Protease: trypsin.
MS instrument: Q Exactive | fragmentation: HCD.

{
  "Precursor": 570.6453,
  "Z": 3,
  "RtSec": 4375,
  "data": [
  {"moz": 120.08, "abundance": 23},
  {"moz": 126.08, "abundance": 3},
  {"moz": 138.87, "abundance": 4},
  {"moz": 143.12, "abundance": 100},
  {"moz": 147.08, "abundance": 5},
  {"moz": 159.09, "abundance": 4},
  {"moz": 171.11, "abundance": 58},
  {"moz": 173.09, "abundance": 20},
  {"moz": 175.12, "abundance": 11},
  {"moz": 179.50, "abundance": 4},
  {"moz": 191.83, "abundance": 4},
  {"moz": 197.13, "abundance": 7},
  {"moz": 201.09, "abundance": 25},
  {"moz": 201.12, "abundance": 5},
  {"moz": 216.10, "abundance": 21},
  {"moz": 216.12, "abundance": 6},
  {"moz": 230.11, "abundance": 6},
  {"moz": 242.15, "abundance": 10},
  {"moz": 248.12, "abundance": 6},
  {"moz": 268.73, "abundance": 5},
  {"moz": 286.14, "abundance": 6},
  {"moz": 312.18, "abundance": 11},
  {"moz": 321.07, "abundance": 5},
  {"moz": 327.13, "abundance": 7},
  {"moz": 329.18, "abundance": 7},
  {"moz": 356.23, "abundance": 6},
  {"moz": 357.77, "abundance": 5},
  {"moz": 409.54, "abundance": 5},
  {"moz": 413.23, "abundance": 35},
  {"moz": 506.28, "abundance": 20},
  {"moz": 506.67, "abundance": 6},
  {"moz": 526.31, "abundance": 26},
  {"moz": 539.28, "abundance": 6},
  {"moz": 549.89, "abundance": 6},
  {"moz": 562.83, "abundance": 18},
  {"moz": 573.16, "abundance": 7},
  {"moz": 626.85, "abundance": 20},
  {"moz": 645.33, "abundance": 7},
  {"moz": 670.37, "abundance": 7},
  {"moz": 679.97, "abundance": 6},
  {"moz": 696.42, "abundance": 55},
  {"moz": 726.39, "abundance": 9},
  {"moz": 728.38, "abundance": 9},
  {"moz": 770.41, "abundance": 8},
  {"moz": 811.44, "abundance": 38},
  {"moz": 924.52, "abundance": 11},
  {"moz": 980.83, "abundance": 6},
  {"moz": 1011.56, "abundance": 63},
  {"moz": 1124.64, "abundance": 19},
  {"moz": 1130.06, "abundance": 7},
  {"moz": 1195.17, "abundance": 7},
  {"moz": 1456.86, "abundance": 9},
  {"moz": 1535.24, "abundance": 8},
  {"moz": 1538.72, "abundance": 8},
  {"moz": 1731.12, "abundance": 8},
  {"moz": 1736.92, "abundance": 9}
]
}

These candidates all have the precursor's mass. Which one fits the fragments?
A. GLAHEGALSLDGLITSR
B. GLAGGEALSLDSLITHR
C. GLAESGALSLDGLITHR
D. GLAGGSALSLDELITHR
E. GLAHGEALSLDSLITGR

Answer: C
Ion matches (b and y): 4 for A, 7 for B, 16 for C, 7 for D and 4 for E.

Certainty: 99%
Annotated peaks: a2 at 143.12 | b2 at 171.11 | int AE-CO at 173.09 | y1 at 175.12 | int AE at 201.09 | int LS at 201.12 | int SGA at 216.10 | b3 at 242.15 | int LDG at 286.14 | y2 at 312.18 | int SGAL at 329.18 | y3 at 413.23 | y9 2+ at 506.28 | y4 at 526.31 | y10 2+ at 562.83 | y12 2+ at 626.85 | y13 2+ at 670.37 | y6 at 696.42 | y15 2+ at 770.41 | y7 at 811.44 | y8 at 924.52 | y9 at 1011.56 | y10 at 1124.64